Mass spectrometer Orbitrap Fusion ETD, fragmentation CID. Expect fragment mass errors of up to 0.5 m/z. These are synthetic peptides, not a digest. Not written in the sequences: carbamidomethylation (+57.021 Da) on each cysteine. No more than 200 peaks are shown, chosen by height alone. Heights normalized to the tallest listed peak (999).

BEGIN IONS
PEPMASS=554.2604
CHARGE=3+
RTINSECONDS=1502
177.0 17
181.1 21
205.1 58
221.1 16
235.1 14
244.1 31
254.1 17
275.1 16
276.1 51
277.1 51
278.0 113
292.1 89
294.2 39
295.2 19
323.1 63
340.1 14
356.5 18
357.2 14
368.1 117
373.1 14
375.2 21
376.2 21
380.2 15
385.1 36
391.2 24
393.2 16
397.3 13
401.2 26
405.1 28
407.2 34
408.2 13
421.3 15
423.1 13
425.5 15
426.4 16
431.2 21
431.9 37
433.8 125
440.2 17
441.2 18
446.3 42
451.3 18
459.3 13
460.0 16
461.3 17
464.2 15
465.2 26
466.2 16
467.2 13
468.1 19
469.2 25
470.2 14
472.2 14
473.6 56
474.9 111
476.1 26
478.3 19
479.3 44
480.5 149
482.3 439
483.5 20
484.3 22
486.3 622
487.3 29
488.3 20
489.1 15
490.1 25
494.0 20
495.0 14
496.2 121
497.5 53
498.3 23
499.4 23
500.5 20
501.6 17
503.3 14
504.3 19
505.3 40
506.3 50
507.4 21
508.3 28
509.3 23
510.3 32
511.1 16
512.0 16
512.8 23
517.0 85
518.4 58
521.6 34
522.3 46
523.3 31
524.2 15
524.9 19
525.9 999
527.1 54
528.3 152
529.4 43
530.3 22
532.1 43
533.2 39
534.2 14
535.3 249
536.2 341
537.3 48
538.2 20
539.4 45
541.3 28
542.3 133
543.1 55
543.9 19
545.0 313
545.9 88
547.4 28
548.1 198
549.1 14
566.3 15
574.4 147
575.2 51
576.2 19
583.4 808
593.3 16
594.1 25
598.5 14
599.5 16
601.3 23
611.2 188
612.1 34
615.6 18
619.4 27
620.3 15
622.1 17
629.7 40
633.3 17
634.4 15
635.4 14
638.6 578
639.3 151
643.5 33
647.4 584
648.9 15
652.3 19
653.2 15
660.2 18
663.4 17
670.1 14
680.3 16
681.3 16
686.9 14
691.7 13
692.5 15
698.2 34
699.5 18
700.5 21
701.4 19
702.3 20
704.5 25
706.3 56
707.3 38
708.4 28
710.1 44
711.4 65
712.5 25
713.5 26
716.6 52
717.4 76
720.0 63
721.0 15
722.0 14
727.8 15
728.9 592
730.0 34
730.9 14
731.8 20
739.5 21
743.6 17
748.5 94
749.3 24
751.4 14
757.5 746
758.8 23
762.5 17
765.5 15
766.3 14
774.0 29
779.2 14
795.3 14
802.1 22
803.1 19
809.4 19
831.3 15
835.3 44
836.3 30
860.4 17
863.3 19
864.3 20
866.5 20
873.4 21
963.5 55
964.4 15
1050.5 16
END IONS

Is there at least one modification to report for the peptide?
No, none to report.

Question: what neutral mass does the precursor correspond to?
Multiplying (m/z − 1.00728) by 3 gives a neutral mass of 1659.759 Da.

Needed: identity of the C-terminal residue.
R, that is, arginine.

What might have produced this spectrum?
FGYQDSPGPHEALSR - near certain

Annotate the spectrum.
525.9 (y10++) | 583.4 (y11++) | 757.5 (y14++) | 486.3 (y13+++) | 728.9 (y13++) | 647.4 (y12++) | 482.3 (y9++) | 611.2 (b5) | 480.5 (y13-H2O+++ or y13-NH3+++) | 574.4 (y11-H2O++) | 433.8 (y8++) | 496.2 (b4) | 368.1 (b3) | 474.9 (b9++) | 748.5 (y14-H2O++) | 517.0 (y10-H2O++) | 205.1 (b2) | 963.5 (y9) | 446.3 (y4) | 612.1 (b5 iso1) | 698.2 (b6) | 375.2 (y3) | 964.4 (y9 iso1)

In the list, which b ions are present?
b2, b3, b4, b5, b6 and b9.

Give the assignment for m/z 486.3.
That's y13+++ at m/z 486.3, in other words the last 13 residues (YQDSPGPHEALSR), charge 3+.